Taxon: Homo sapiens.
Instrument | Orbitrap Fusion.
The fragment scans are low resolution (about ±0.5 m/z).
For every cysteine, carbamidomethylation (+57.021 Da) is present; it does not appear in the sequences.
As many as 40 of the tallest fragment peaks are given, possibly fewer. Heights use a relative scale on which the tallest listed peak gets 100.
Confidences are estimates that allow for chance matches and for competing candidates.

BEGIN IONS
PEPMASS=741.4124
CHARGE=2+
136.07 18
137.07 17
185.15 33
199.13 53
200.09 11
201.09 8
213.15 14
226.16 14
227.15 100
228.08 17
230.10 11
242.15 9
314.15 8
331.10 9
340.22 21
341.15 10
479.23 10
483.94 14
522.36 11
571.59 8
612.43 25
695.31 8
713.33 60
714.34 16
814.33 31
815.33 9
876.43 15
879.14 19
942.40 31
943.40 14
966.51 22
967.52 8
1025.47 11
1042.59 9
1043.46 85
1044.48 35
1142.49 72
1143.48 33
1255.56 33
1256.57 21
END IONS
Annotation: 185.15: y1 +R[Label:13C(6)15N(4)] | 479.23: y3 +YM | 713.33: y5 +PH | 814.33: y6 +T | 942.40: y7 +Q | 1043.46: y8 +T | 1142.49: y9 +V | 1255.56: y10 +I | 227.15: b2 +IL | 340.22: b3 +I | 695.31: y5-H2O | 1025.47: y8-H2O | 522.36: b5-H2O | 199.13: a2 | 136.07: imm Y | 714.34: y5 iso1 | 815.33: y6 iso1 | 943.40: y7 iso1 | 1044.48: y8 iso1 | 1143.48: y9 iso1 | 1256.57: y10 iso1
Putative IDs: {"ILIVTQTPHYMR[Label:13C(6)15N(4)]": "99%"}
Modifications: a heavy SILAC label on R12 | Precursor error: +0.2 ppm | Share of listed intensity explained: 74% | Bond coverage: 8 of 11 | Protein: La-related protein 1 (LARP1, Q6PKG0) | Taxon: Homo sapiens